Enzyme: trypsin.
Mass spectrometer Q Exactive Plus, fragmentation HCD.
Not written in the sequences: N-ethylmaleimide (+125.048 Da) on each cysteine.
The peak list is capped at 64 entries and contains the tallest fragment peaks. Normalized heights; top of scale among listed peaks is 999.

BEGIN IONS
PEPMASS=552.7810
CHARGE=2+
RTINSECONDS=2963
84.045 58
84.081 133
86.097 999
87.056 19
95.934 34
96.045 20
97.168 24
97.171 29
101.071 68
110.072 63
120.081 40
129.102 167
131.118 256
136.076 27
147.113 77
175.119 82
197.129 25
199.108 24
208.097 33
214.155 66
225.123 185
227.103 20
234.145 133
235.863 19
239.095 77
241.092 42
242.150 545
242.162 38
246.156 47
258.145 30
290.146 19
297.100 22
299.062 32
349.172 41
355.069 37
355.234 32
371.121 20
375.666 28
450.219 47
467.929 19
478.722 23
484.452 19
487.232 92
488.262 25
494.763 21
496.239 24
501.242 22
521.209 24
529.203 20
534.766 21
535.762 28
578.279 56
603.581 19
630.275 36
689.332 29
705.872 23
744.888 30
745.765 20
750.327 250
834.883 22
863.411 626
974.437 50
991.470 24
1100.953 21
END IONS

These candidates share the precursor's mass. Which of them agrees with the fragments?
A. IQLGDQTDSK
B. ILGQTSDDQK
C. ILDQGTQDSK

A, namely IQLGDQTDSK. Ion types: b and y; matched: 12 for A, 3 for B and 6 for C.

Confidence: high, 99%
Explained peaks:
84.05: immonium Q-17
84.08: immonium K-17
86.10: immonium L/I
101.07: immonium Q
129.10: y1-18
147.11: y1
214.16: a2
225.12: b2-17
234.15: y2
242.15: b2
349.17: y3
355.23: b3
375.67: y7^2
450.22: y4
487.23: y9-18^2
496.24: y9^2
578.28: y5
750.33: y7
863.41: y8
974.44: y9-17
991.47: y9